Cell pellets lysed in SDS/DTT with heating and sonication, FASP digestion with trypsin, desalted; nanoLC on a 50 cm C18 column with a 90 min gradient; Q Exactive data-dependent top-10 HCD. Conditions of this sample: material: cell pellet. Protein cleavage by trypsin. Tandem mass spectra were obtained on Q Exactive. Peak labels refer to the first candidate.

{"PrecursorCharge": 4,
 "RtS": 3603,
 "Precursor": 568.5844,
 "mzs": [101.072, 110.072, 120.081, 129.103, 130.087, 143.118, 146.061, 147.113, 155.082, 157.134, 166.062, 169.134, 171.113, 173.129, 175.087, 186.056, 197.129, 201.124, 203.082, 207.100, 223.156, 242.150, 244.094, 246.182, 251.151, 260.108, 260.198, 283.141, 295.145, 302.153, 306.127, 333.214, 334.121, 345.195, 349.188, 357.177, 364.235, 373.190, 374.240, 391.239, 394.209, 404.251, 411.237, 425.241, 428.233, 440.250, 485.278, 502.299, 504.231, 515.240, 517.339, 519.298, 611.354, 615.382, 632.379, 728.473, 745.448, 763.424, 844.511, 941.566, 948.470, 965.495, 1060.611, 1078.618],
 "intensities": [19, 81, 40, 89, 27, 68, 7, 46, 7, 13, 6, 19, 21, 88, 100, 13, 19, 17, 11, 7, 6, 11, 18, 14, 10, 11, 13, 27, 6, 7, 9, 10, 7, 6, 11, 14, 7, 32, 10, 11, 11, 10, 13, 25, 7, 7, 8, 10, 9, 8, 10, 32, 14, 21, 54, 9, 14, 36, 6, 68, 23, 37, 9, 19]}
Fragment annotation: {"101.072": "imm(Q)", "110.072": "imm(H)", "129.103": "y1-18", "130.087": "y1-17", "147.113": "y1", "173.129": "a2", "201.124": "b2", "242.150": "b5^2", "246.182": "y2", "283.141": "int PGQ", "333.214": "y3", "357.177": "int LNE", "364.235": "int ILH", "404.251": "y4", "411.237": "int KPGQ", "425.241": "int PVID", "517.339": "y5", "611.354": "b6", "745.448": "y7", "844.511": "y8", "941.566": "y9", "1060.611": "y10-18", "1078.618": "y10"}
Assignment: TVKPGQLNEILHPVIDIASVK (confidence 99%)
Theoretical neutral mass: 2270.2998 Da | Matched intensity: 46% | Backbone bonds with an ion: 12 of 20
Looks chimeric with: AVWM[Oxidation]LGAMLK (2+), giving b2 171.113, y2 260.198, y3 391.239, b4 504.231, y5 519.298, y6 632.379, y8 965.495